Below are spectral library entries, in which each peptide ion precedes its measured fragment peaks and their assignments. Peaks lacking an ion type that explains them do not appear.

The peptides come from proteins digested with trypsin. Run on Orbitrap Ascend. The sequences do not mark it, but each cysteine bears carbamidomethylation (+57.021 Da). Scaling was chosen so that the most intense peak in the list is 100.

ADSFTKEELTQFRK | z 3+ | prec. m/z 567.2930
picco 102.0551: 17 <immonium E>,
picco 120.0810: 23 <immonium F>,
picco 129.1026: 36 <y1-H2O>,
picco 130.0863: 13 <y1-NH3>,
picco 147.1132: 21 <y1>,
picco 159.0764: 62 <a2>,
picco 187.0717: 42 <b2>,
picco 340.1985: 15 <y5++>,
picco 450.2834: 23 <y3>,
picco 505.2725: 56 <y12+++>,
picco 561.2920: 45 <prec-H2O+++>,
picco 561.6254: 50 <prec-H2O+++ isotope>,
picco 578.3419: 26 <y4>,
picco 589.8317: 15 <y9++>,
picco 679.3887: 46 <y5>,
picco 713.8870: 17 <y11++>,
picco 714.3923: 26 <y11++ isotope>,
picco 748.8938: 13 <y12-NH3++>,
picco 757.4036: 100 <y12++>,
picco 792.4713: 12 <y6>,
picco 814.9185: 44 <y13++>,
picco 908.4055: 25 <b8>,
picco 921.5162: 23 <y7>,
picco 1050.5599: 24 <y8>
ID confidence: firm, 99%